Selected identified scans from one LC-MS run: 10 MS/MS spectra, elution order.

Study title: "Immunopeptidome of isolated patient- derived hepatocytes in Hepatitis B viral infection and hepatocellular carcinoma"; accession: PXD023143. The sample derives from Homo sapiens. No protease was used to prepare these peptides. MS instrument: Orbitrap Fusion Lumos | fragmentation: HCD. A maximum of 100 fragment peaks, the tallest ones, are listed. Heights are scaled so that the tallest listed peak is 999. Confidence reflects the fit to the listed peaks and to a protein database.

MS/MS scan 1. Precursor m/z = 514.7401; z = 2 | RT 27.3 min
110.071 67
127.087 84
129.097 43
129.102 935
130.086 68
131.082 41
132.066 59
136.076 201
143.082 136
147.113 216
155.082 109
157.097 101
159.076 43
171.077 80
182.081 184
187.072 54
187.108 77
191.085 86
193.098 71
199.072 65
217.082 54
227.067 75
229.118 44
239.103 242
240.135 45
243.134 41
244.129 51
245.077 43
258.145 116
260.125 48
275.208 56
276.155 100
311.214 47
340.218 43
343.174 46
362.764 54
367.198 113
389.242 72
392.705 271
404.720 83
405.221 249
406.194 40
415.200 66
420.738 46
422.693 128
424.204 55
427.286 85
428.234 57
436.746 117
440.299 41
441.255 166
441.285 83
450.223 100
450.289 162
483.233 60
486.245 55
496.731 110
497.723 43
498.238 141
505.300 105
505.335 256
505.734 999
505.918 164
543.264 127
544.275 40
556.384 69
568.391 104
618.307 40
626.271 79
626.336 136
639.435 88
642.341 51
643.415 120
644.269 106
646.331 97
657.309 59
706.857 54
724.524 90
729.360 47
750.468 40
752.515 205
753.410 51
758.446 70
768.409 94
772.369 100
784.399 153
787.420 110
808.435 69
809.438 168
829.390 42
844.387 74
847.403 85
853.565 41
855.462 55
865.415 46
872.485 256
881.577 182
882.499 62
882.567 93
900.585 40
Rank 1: EDGTKMKGY
Confidence in the match: 0.99
Peak labels: 182.08 y1 +Y; 239.10 y2 +G; 367.20 y3 +K; 498.24 y4 +M; 626.34 y5 +K; 784.40 y7 +GT; 392.71 y7++; 450.22 y8++ +D; 245.08 b2 +ED; 847.40 b8; 424.20 b8++; 227.07 b2-H2O; 644.27 b6-H2O; 772.37 b7-H2O; 829.39 b8-H2O; 415.20 b8-H2O++; 217.08 a2; 505.73 p-H2O++; 136.08 immonium Y
Likely also present: RVIAKALEK/2 at m/z 514.34, with 147.11 y1; 276.16 y2; 389.24 y3; 440.30 b4; 568.39 b5; 639.44 b6; 752.52 b7

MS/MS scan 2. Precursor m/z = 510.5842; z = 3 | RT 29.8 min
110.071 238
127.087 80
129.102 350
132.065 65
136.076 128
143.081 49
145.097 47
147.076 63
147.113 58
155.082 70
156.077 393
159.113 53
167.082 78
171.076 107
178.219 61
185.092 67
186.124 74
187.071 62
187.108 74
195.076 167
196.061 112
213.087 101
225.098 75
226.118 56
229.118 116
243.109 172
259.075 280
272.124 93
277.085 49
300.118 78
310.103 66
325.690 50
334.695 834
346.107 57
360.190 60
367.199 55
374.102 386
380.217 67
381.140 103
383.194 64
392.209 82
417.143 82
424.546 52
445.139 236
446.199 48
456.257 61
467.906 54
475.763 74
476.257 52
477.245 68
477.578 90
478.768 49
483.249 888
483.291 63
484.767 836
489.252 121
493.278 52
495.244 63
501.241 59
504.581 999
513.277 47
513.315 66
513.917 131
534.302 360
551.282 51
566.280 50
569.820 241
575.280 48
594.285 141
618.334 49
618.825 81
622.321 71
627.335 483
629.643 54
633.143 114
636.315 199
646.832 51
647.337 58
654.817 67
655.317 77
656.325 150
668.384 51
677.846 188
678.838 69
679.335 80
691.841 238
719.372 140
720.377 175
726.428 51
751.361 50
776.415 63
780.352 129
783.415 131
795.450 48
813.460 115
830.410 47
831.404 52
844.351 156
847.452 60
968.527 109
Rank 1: EM[Oxidation]DAVGKDGRVISH
Confidence in the match: 0.99
Peak labels: 156.08 y1 +H; 243.11 y2 +S; 668.38 y6; 334.70 y6++; 783.42 y7 +D; 392.21 y7++; 456.26 y8++ +K; 968.53 y9 +G; 484.77 y9++; 534.30 y10++ +V; 569.82 y11++ +A; 380.22 y11+++; 627.34 y12++ +D; 277.09 b2 +EM[Oxidation]; 225.10 y2-H2O; 325.69 y6-H2O++; 475.76 y9-H2O++; 476.26 y9-NH3++; 618.33 y12-H2O++; 618.83 y12-NH3++; 691.84 y13-H2O++; 213.09 b2-CH4SO; 259.08 b2-H2O; 374.10 b3-H2O; 445.14 b4-H2O; 844.35 b8-H2O; 678.84 b13-H2O++; 489.25 p-CH4SO+++; 504.58 p-H2O+++; 186.12 int(GK); 187.07 int(DA); 110.07 immonium H; 679.34 b13-H2O++ 13C

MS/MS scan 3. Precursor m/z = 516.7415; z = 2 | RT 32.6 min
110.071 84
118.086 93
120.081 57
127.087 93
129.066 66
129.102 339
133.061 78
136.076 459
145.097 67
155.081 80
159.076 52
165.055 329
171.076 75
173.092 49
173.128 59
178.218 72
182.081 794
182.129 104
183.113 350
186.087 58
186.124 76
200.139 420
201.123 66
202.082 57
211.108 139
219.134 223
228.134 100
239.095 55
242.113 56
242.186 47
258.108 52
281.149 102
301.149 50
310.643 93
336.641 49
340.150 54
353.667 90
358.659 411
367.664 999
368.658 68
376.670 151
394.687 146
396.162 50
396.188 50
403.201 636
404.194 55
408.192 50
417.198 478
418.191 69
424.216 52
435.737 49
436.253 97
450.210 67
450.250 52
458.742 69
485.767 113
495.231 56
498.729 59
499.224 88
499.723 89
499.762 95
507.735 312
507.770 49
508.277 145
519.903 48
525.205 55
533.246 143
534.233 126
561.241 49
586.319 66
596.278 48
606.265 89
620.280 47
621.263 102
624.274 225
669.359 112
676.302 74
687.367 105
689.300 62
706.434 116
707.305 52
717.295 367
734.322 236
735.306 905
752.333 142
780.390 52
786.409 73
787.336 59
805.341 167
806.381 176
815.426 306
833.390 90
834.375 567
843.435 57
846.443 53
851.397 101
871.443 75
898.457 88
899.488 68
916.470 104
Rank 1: QVEGHSNVY
Confidence in the match: 0.99
Peak labels: 182.08 y1 +Y; 281.15 y2 +V; 676.30 y6; 805.34 y7 +E; 228.13 b2 +QV; 752.33 b7; 376.67 b7++; 851.40 b8 +V; 787.34 y7-H2O; 211.11 b2-NH3; 340.15 b3-NH3; 396.19 b4-H2O; 533.25 b5-H2O; 534.23 b5-NH3; 620.28 b6-H2O; 621.26 b6-NH3; 310.64 b6-H2O++; 734.32 b7-H2O; 735.31 b7-NH3; 367.66 b7-H2O++; 833.39 b8-H2O; 834.38 b8-NH3; 417.20 b8-H2O++; 200.14 a2; 507.74 p-H2O++; 202.08 int(SN); 301.15 int(SNV); 396.16 int(GHSN); 110.07 immonium H; 136.08 immonium Y
Likely also present: KLQESTQTV/2 at m/z 517.28, with 118.09 y1; 219.13 y2; 242.19 b2; 586.32 b5; 687.37 b6; 815.43 b7; 916.47 b8

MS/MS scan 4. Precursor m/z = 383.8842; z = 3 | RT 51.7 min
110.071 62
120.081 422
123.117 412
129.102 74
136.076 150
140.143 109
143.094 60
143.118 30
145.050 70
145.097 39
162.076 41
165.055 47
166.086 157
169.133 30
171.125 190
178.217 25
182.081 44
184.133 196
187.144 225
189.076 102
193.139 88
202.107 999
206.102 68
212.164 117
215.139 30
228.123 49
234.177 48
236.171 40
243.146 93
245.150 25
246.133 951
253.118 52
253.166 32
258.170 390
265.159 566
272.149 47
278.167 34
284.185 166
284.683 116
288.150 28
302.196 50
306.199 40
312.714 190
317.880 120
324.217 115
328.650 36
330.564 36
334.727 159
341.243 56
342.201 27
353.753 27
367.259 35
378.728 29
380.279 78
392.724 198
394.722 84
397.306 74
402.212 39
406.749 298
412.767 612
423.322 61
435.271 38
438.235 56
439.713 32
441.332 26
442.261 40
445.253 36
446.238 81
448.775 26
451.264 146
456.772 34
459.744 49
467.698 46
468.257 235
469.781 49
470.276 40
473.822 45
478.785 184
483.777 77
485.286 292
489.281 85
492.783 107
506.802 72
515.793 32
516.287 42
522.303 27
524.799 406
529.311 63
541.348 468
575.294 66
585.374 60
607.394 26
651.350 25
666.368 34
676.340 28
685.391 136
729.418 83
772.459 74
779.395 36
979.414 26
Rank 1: TLRQERLSF
Confidence in the match: 0.99
Peak labels: 166.09 y1 +F; 253.12 y2 +S; 522.30 y4 +RL; 651.35 y5 +E; 468.26 y7++ +RQ; 524.80 y8++ +L; 215.14 b2 +TL; 392.72 b6++; 492.78 b8++ +LS; 459.74 y7-NH3++; 515.79 y8-H2O++; 516.29 y8-NH3++; 483.78 b8-H2O++; 187.14 a2; 120.08 immonium F

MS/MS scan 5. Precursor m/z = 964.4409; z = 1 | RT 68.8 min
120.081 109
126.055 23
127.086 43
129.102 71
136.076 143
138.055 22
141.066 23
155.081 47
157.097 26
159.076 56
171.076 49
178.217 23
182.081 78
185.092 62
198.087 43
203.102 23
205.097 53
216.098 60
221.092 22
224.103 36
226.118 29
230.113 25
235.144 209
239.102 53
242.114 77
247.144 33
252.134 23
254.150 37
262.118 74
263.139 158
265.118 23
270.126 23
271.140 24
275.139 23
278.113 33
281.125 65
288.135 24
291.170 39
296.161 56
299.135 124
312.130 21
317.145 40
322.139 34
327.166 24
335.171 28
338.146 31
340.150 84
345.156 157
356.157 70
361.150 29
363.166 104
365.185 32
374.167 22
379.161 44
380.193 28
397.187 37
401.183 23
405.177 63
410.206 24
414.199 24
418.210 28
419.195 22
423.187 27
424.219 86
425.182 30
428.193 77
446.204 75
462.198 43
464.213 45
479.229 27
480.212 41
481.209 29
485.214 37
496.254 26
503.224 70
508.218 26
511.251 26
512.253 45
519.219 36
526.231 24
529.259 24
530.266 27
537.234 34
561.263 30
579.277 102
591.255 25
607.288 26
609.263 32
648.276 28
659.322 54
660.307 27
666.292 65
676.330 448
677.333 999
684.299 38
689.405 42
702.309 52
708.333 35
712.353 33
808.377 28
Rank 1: YVFGGTTGY
Confidence in the match: 0.99
Peak labels: 182.08 y1 +Y; 239.10 y2 +G; 340.15 y3 +T; 702.31 y7; 263.14 b2 +YV; 410.21 b3 +F; 221.09 y2-H2O; 322.14 y3-H2O; 423.19 y4-H2O; 480.21 y5-H2O; 537.23 y6-H2O; 684.30 y7-H2O; 607.29 b6-H2O; 708.33 b7-H2O; 235.14 a2; 120.08 immonium F; 136.08 immonium Y

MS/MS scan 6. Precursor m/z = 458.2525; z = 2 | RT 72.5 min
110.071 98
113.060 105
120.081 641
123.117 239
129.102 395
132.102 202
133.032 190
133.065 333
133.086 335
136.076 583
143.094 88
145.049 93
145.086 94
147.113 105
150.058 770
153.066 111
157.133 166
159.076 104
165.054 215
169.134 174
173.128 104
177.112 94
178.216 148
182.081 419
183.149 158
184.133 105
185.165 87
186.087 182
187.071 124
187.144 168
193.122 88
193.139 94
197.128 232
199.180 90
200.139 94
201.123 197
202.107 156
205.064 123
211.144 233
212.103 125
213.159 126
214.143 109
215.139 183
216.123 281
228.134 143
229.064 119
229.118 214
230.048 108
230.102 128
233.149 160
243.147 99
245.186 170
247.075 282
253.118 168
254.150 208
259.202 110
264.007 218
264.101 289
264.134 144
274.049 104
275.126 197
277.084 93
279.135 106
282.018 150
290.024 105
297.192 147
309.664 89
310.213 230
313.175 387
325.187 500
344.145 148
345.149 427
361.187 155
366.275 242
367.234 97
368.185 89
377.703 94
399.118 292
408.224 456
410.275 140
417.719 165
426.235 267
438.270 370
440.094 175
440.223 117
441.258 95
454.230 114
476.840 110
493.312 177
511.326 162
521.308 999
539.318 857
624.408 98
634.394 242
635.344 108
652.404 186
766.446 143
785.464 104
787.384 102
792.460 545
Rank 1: LPVGATINM
Confidence in the match: 0.98
Peak labels: 150.06 y1 +M; 264.10 y2 +N; 211.14 b2 +LP; 310.21 b3 +V; 367.23 b4 +G; 438.27 b5 +A; 539.32 b6 +T; 652.40 b7 +I; 766.45 b8 +N; 247.08 y2-NH3; 521.31 b6-H2O; 634.39 b7-H2O; 183.15 a2; 410.28 a5; 511.33 a6; 624.41 a7; 228.13 int(VGA); 254.15 int(PVG); 325.19 int(PVGA); 426.24 int(PVGAT)

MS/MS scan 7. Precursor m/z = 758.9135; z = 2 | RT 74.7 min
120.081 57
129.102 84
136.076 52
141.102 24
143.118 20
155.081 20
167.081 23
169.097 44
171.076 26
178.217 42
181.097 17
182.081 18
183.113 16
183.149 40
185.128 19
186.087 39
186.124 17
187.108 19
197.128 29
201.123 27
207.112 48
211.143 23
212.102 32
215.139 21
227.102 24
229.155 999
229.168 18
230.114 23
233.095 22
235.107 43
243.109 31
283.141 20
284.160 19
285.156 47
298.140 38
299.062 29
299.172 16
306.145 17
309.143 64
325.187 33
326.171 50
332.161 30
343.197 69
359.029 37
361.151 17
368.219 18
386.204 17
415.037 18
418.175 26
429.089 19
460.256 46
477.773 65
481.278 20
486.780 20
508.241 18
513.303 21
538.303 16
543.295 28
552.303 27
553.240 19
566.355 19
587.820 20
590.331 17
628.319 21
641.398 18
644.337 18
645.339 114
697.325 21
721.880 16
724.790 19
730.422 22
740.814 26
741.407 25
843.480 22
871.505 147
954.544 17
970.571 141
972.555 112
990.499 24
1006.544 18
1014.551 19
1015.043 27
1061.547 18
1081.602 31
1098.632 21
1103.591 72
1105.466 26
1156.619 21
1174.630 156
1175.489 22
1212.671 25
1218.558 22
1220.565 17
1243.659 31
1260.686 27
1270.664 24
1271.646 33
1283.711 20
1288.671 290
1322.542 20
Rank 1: PAYKGQILTMANPI
Confidence in the match: 0.99
Peak labels: 229.16 y2 +PI; 343.20 y3 +N; 169.10 b2 +PA; 332.16 b3 +Y; 460.26 b4 +K; 645.34 b6 +GQ; 871.51 b8 +IL; 972.56 b9 +T; 486.78 b9++; 1103.59 b10 +M; 552.30 b10++; 1174.63 b11 +A; 587.82 b11++; 1288.67 b12 +N; 211.14 y2-H2O; 325.19 y3-H2O; 326.17 y3-NH3; 954.54 b9-H2O; 477.77 b9-H2O++; 543.30 b10-H2O++; 1156.62 b11-H2O; 1270.66 b12-H2O; 1271.65 b12-NH3; 141.10 a2; 1260.69 a12; 186.09 int(GQ); 186.12 int(KG); 197.13 int(LT-H2O); 207.11 int(AY-CO); 212.10 int(NP); 215.14 int(LT); 233.10 int(TM); 235.11 int(AY); 283.14 int(ANP); 299.17 int(GQI); 418.18 int(TMAN); 136.08 immonium Y

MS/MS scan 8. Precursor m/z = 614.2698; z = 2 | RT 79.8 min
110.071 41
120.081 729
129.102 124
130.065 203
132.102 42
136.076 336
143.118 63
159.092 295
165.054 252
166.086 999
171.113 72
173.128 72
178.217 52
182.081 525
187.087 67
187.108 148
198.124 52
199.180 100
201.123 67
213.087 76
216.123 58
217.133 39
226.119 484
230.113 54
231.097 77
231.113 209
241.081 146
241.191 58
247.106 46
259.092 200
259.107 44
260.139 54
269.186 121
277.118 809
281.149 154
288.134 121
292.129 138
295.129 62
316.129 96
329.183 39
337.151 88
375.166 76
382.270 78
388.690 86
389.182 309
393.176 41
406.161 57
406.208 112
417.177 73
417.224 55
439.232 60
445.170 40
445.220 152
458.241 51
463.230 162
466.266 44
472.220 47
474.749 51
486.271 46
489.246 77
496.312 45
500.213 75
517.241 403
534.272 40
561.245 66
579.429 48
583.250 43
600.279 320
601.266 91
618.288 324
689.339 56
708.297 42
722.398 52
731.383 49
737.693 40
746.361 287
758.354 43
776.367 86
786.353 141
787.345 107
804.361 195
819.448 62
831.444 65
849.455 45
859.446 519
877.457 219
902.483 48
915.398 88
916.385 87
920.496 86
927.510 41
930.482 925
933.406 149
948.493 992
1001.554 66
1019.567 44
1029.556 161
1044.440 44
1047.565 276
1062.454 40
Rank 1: PQYQTWEEF
Confidence in the match: 0.99
Peak labels: 166.09 y1 +F; 295.13 y2 +E; 226.12 b2 +PQ; 389.18 b3 +Y; 517.24 b4 +Q; 618.29 b5 +T; 804.36 b6 +W; 933.41 b7 +E; 1062.45 b8 +E; 277.12 y2-H2O; 406.16 y3-H2O; 500.21 b4-NH3; 600.28 b5-H2O; 601.27 b5-NH3; 786.35 b6-H2O; 787.35 b6-NH3; 915.40 b7-H2O; 916.39 b7-NH3; 1044.44 b8-H2O; 198.12 a2; 489.25 a4; 776.37 a6; 375.17 int(YQT-H2O); 393.18 int(YQT); 417.18 int(TWE); 445.17 int(WEE); 120.08 immonium F; 136.08 immonium Y; 159.09 immonium W

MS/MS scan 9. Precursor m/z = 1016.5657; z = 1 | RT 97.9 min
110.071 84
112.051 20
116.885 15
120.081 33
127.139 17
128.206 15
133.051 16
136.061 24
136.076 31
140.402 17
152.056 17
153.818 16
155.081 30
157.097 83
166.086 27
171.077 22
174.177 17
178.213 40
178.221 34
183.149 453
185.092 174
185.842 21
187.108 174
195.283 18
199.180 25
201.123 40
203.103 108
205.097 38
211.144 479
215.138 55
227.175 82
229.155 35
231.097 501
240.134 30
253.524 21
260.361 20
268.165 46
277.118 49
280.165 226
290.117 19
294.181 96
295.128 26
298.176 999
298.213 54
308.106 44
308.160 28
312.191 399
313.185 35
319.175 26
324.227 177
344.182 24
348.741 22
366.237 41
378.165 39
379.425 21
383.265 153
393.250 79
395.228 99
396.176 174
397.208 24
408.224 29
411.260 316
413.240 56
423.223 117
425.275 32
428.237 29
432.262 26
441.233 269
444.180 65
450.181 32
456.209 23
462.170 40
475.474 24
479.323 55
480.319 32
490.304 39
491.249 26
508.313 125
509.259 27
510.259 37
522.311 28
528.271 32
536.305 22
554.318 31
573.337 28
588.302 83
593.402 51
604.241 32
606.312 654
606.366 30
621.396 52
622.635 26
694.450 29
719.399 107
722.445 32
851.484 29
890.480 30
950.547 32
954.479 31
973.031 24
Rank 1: SPILPITEF
Confidence in the match: 0.99
Peak labels: 166.09 y1 +F; 295.13 y2 +E; 396.18 y3 +T; 509.26 y4 +I; 606.31 y5 +P; 719.40 y6 +L; 185.09 b2 +SP; 298.18 b3 +I; 411.26 b4 +L; 508.31 b5 +P; 621.40 b6 +I; 722.45 b7 +T; 851.48 b8 +E; 277.12 y2-H2O; 378.17 y3-H2O; 491.25 y4-H2O; 588.30 y5-H2O; 393.25 b4-H2O; 490.30 b5-H2O; 157.10 a2; 383.27 a4; 480.32 a5; 593.40 a6; 694.45 a7; 294.18 int(PIT-H2O); 312.19 int(PIT); 324.23 int(PIL); 344.18 int(ITE); 425.28 int(LPIT); 441.23 int(PITE); 120.08 immonium F

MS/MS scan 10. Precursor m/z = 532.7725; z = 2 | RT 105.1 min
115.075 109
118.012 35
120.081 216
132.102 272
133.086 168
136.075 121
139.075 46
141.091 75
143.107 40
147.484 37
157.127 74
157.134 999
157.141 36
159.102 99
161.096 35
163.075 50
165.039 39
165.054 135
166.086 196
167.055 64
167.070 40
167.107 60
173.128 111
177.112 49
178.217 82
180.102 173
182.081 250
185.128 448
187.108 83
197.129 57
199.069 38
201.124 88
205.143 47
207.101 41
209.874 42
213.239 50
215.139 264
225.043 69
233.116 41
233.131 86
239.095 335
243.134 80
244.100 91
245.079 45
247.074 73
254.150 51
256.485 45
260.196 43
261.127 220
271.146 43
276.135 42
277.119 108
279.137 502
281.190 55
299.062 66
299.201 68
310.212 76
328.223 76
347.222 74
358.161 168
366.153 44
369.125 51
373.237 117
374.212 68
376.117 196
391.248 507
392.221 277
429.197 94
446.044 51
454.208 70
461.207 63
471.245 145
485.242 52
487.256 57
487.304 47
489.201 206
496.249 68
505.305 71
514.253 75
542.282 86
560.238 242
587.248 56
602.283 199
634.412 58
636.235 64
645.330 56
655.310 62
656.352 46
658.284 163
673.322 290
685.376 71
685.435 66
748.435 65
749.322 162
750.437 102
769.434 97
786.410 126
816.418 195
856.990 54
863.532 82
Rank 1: ALMDEILM[Oxidation]L
Confidence in the match: 0.90
Peak labels: 132.10 y1 +L; 279.14 y2 +M[Oxidation]; 392.22 y3 +L; 505.31 y4 +I; 185.13 b2 +AL; 560.24 b5 +MDE; 673.32 b6 +I; 786.41 b7 +L; 215.14 y2-CH4SO; 261.13 y2-H2O; 328.22 y3-CH4SO; 374.21 y3-H2O; 685.38 y6-CH4SO; 816.42 y7-CH4SO; 655.31 b6-H2O; 157.13 a2; 645.33 a6; 358.16 int(DEI); 376.12 int(MDE); 471.25 int(DEIL); 489.20 int(LMDE)